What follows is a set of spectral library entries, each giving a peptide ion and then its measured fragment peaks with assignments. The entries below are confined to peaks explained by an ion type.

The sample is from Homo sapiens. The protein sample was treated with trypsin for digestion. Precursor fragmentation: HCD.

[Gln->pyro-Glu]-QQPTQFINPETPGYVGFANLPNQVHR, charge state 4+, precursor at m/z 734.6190
212.103 (19) (a2)
227.103 (26) (internal-PE)
228.134 (11) (internal-IN)
240.098 (20) (b2)
309.156 (24) (a3)
312.180 (14) (y2)
318.145 (21) (internal-PGY)
327.166 (32) (internal-QPT)
389.219 (13) (internal-QFI)
417.214 (10) (internal-PGYV)
420.188 (9) (b4-H2O)
446.241 (8) (internal-FANL)
474.235 (20) (internal-PTQF)
548.246 (9) (b5-H2O)
566.258 (11) (b5)
587.317 (10) (internal-PTQFI)
653.351 (10) (y5)
701.362 (19) (internal-PTQFIN)
713.326 (29) (b6)
750.401 (100) (y6)
834.936 (12) (y15^2+)
863.484 (12) (y7)
977.530 (19) (y8)
1048.567 (18) (y9)
1195.626 (8) (y10)
1252.657 (30) (y11)
1351.721 (8) (y12)
Certainty: almost certain

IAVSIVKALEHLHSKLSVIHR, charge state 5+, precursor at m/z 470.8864
110.072 (18) (imm. H)
143.118 (79) (internal-AV-CO)
157.134 (37) (a2)
171.113 (27) (internal-AV)
173.129 (31) (internal-SI-CO)
175.120 (24) (y1)
185.129 (26) (b2)
201.124 (23) (internal-SI)
228.171 (11) (internal-VK)
258.146 (11) (internal-AVS)
312.179 (24) (y2)
425.263 (39) (y3)
524.332 (19) (y4)
538.823 (29) (y9^2+)
547.320 (11) (y14^3+)
590.019 (35) (y15^3+)
595.362 (12) (y10^2+)
611.365 (45) (y5)
623.041 (32) (y16^3+)
660.736 (13) (y17^3+)
663.893 (14) (y11^2+)
689.747 (100) (y18^3+)
724.449 (26) (y6)
784.957 (15) (y13^2+)
820.476 (49) (y14^2+)
852.543 (11) (y7)
884.525 (26) (y15^2+)
934.059 (14) (y16^2+)
939.576 (20) (y8)
Certainty: almost certain